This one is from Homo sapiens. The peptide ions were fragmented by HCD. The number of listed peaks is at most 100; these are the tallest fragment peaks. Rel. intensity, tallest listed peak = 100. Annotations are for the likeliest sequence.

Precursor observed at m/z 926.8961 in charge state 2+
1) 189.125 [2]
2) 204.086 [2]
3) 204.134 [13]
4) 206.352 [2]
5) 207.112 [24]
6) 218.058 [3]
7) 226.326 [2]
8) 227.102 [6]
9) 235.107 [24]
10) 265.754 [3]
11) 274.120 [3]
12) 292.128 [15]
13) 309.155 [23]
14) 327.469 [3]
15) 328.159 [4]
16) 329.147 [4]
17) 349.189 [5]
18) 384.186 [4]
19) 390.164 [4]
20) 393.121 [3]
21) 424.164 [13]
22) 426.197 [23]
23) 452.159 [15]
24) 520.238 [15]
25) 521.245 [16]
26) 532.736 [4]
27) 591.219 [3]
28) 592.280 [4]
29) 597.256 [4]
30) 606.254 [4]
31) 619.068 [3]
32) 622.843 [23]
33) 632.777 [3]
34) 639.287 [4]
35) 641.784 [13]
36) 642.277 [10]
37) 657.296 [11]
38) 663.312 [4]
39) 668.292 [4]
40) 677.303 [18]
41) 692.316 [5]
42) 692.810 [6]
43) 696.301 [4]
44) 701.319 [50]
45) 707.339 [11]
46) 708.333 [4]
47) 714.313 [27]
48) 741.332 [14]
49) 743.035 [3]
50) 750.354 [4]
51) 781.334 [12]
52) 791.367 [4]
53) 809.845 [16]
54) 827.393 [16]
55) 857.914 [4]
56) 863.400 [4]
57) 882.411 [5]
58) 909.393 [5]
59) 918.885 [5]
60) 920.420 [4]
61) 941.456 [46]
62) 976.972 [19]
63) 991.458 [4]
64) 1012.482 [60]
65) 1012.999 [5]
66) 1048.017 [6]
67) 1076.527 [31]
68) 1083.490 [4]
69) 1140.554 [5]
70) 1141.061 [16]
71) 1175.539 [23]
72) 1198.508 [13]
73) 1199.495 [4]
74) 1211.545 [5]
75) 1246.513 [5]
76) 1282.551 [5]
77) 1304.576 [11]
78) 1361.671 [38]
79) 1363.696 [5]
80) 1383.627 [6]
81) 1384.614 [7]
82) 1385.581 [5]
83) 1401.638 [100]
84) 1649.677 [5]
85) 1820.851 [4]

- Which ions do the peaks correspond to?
  y2 = 204.134, y5 = 520.238, y6 = 657.296, y7 = 714.313, y8 = 827.393, y10 = 1012.482, y11 = 1175.539, y12 = 1304.576, y13 = 1401.638, y13++ = 701.319, y14++ = 781.334, y15++ = 809.845, b2 = 235.107, b3 = 292.128, b4 = 452.159, b15 = 1649.677, y6-H2O = 639.287, y7-H2O = 696.301, y13-H2O = 1383.627, y13-NH3 = 1384.614, y13-H2O++ = 692.316, y13-NH3++ = 692.810, b3-H2O = 274.120, a2 = 207.112, a4 = 424.164, internal GC(+57.02) = 218.058, internal PE = 227.102, internal PEY = 390.164

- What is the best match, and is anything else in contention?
    SFGC(+57.02)PEYGQLGHNSDGK	high, 99%

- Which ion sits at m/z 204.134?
  That peak, m/z 204.134, is y2: the last 2 residues (GK), charge 1+.

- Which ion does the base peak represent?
  m/z 1401.638 is labelled y13, which refers to the last 13 residues (PEYGQLGHNSDGK), charge 1+.

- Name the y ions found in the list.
  y2, y5, y6, y7, y8, y10, y11, y12, y13, y14 and y15.